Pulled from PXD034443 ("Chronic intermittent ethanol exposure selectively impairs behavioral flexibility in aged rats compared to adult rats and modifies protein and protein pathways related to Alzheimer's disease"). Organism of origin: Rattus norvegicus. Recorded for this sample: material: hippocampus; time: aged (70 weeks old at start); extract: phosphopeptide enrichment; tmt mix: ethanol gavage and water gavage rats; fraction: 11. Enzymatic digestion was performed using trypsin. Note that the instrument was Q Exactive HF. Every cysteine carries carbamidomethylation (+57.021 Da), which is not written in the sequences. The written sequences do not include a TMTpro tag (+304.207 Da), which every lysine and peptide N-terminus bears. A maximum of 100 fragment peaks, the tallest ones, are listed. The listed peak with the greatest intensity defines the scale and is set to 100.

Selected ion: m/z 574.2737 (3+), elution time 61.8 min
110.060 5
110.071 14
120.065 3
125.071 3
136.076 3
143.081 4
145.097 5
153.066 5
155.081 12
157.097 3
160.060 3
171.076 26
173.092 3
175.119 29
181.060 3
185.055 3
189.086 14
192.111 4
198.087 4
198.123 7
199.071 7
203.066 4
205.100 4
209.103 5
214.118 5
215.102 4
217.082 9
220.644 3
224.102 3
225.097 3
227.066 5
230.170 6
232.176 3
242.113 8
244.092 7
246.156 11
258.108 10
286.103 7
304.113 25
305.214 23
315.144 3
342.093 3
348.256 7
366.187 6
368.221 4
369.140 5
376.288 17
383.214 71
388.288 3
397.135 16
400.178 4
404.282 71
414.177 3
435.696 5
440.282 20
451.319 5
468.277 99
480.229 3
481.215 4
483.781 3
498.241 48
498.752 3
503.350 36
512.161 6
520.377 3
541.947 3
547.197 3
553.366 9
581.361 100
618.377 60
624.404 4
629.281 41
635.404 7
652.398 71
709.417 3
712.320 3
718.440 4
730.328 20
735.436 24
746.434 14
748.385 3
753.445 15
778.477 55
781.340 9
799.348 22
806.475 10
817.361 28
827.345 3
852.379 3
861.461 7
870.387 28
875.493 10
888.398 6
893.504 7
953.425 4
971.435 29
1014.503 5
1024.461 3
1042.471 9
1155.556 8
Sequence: YLATAS(+79.97)TMDHAR, probability 95%
Molecular formula: C64[13C]7H115N18[15N]2O25PS
Mass error: +1.0 ppm
Matched intensity: 56%
Protein: Myelin basic protein (Mbp, P02688)
Organism: Rattus norvegicus
What each peak is:
  581.361 b2
  468.277 b1
  652.398 b3
  383.214 y3
  498.241 y4
  629.281 y5
  971.435 y9-H3PO4
  175.119 y1
  870.387 y8-H3PO4
  735.436 b4-H2O
  305.214 whole tag
  799.348 y7-H3PO4
  730.328 y6
  440.282 a1
  753.445 b4
  110.071 imm. H
  155.081 internal AT-H2O
  246.156 y2
  806.475 b5-H2O
  1042.471 y10-H3PO4
  553.366 a2
  1155.556 y11-H3PO4
  893.504 b6-H3PO4
  366.187 y3-NH3
  209.103 internal HA
  145.097 internal AT-CO
  435.696 y8-H3PO4(2+)
  481.215 y4-NH3
  400.178 y7-H3PO4(2+)
  624.404 a3
  192.111 y3(2+)
  480.229 y4-H2O
  136.076 imm. Y
  712.320 y6-H2O
  315.144 y5(2+)
  173.092 internal AT